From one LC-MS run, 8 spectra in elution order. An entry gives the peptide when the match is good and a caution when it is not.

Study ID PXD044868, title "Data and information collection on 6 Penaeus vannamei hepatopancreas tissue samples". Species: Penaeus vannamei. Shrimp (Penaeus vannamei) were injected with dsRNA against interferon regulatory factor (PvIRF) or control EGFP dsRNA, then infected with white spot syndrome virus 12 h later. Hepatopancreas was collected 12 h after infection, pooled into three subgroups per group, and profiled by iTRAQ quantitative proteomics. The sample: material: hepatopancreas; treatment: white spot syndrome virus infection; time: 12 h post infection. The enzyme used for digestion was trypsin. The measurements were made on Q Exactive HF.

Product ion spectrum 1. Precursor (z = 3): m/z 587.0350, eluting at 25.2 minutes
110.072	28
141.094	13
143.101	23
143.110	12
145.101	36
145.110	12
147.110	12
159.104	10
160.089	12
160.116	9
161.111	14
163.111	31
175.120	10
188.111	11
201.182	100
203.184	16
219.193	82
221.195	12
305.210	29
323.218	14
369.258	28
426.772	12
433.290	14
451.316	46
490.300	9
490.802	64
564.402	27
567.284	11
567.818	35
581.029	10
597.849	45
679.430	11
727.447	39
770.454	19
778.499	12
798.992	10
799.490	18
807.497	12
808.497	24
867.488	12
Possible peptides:
- [iTRAQ8plex]-K[iTRAQ8plex]QDVDLK[iTRAQ8plex] with an M+1 precursor	very high
Monoisotopic mass: 1757.0815 Da; Bonds covered: 6 of 6; Observed mass: 1758.083 Da (M+1 peak); Order not shown by the fragments: none
Matched peaks: 451.32 = y1, 564.40 = y2, 679.43 = y3, 778.50 = y4, 369.26 = b1++, 433.29 = b2++, 490.80 = b3++, 597.85 = b5++, 581.03 = precursor-NH3+++, 305.21 = whole tag

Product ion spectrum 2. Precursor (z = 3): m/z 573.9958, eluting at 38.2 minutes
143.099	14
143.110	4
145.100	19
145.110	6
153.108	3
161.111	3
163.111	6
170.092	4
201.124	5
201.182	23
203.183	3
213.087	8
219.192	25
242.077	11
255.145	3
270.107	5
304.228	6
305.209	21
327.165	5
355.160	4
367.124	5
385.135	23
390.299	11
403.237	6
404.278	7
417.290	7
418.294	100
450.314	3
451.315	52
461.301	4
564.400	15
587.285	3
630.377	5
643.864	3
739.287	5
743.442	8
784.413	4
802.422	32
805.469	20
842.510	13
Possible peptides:
- [iTRAQ8plex]-LPDGDLGS[Dehydrated]DIK[iTRAQ8plex]	low
- [iTRAQ8plex]-LPDGDLGSD[Dehydrated]IK[iTRAQ8plex]	very low
Observed mass: 1718.966 Da
Matched peaks (first sequence): 451.32 = y1, 564.40 = y2, 805.47 = y5, 403.24 = y5++, 418.29 = b1, 630.38 = b3, 802.42 = b5, 784.41 = b5-H2O, 390.30 = a1, 213.09 = internal PD, 242.08 = internal GS[Dehydrated]D, 270.11 = internal PDG, 355.16 = internal DLGS[Dehydrated], 385.14 = internal PDGD, 305.21 = whole tag

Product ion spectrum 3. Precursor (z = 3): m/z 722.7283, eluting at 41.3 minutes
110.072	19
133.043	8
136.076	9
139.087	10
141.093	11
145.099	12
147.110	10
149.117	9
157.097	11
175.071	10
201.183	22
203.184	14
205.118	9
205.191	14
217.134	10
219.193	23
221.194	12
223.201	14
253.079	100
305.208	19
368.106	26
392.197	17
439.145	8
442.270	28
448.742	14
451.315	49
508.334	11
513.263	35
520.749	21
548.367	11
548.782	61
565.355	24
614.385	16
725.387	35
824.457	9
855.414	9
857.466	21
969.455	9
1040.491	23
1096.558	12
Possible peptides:
- [iTRAQ8plex]-HPDEIEAIVGADYK[iTRAQ8plex] with an M+1 precursor	very high
Monoisotopic mass: 2164.1626 Da; Bonds covered: 8 of 13; Observed mass: 2165.163 Da (M+1 peak); Order not shown by the fragments: P2-E4, I8-V9, G10-D12
Matched peaks: 451.32 = y1, 614.39 = y2, 857.47 = y5, 442.27 = b1, 392.20 = b4++, 448.74 = b5++, 513.26 = b6++, 1096.56 = b7, 548.78 = b7++, 110.07 = imm H, 136.08 = imm Y

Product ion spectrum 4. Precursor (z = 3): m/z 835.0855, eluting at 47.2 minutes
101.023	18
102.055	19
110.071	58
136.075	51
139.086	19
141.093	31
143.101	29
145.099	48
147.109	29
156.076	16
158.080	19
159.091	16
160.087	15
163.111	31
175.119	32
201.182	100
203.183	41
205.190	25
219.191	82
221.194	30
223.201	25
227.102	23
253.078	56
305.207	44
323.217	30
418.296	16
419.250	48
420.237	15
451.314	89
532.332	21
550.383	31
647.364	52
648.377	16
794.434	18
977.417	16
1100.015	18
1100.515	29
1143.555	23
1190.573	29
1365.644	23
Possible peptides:
- [iTRAQ8plex]-NLDFSFDEESVTQDVK[iTRAQ8plex], carrying a sodium ion in place of a proton (+21.982 Da) at an undetermined site	low
Observed mass: 2502.235 Da
Matched peaks: 451.31 = y1, 550.38 = y2, 419.25 = b1, 532.33 = b2, 647.36 = b3, 794.43 = b4, 1143.56 = b7, 648.38 = y3-NH3, 102.06 = imm E

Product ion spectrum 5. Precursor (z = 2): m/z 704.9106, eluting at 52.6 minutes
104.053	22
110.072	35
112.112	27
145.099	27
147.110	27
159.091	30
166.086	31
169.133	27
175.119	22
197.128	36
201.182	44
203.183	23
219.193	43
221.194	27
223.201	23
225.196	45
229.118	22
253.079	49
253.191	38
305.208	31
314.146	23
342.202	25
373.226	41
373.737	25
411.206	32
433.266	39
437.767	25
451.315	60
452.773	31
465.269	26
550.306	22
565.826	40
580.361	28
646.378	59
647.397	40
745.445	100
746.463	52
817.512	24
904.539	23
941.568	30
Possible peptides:
- [iTRAQ8plex]-QTIVAGANALF	moderate
Observed mass: 1407.807 Da
Matched peaks: 166.09 = y1, 433.27 = b1, 647.40 = b3, 746.46 = b4, 817.51 = b5, 305.21 = whole tag

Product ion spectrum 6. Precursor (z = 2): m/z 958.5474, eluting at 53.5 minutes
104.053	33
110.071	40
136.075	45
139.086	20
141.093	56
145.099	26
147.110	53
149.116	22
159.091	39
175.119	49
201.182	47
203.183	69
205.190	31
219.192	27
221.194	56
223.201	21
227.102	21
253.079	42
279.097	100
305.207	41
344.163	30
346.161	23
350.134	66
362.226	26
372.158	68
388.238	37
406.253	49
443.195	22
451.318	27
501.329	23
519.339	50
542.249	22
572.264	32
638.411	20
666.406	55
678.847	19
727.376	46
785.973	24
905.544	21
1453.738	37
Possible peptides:
- [iTRAQ8plex]-TIFPDFLK[iTRAQ8plex]PET	low
Observed mass: 1915.080 Da
Matched peaks: 346.16 = y3, 406.25 = b1, 519.34 = b2, 666.41 = b3, 785.97 = b8++, 501.33 = b2-H2O, 638.41 = a3

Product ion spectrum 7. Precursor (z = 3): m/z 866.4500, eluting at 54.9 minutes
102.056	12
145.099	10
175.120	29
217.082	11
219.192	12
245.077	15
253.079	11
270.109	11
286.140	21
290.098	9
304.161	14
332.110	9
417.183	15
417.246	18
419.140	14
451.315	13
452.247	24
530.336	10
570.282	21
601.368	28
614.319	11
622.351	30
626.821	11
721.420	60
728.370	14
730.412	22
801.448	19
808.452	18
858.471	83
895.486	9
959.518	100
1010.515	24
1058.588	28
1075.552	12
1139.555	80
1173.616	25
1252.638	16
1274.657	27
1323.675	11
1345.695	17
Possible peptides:
- [iTRAQ8plex]-M[Oxidation]GLVSSDELATDVTGAEALLER	very high
Monoisotopic mass: 2596.3209 Da; Bonds covered: 20 of 21; Observed mass: 2596.328 Da; Specificity: one end was not made by the enzyme; Order not shown by the fragments: G2-L3
Matched peaks: 175.12 = y1, 304.16 = y2, 417.25 = y3, 530.34 = y4, 601.37 = y5, 730.41 = y6, 801.45 = y7, 858.47 = y8, 959.52 = y9, 1058.59 = y10, 1173.62 = y11, 1274.66 = y12, 1345.70 = y13, 452.25 = b1, 622.35 = b3, 721.42 = b4, 808.45 = b5, 895.49 = b6, 1010.52 = b7, 1139.56 = b8, 1252.64 = b9, 1323.68 = b10, 1075.55 = b8-CH4SO, 217.08 = internal TD, 245.08 = internal DE, 290.10 = internal SSD, 332.11 = internal SDE, 419.14 = internal SSDE, 102.06 = imm E

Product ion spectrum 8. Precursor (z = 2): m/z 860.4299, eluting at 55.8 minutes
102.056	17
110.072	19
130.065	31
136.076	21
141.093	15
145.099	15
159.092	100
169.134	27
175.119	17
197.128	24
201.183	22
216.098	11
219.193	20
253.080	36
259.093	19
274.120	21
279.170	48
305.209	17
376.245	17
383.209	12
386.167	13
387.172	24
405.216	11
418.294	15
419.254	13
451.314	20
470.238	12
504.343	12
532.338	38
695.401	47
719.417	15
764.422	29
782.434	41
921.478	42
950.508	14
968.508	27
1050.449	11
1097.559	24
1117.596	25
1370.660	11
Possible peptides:
- [iTRAQ8plex]-GGIYSWEESGAFL	very high
Monoisotopic mass: 1718.8459 Da; Bonds covered: 8 of 12; Observed mass: 1718.845 Da; Specificity: one end was not made by the enzyme; Order not shown by the fragments: G1-G2, E8-G10, F12-L13
Matched peaks: 279.17 = y2, 419.25 = b2, 532.34 = b3, 695.40 = b4, 782.43 = b5, 968.51 = b6, 1097.56 = b7, 1370.66 = b10, 764.42 = b5-H2O, 950.51 = b6-H2O, 504.34 = a3, 216.10 = internal SGA, 259.09 = internal EE, 274.12 = internal SW, 102.06 = imm E, 136.08 = imm Y, 159.09 = imm W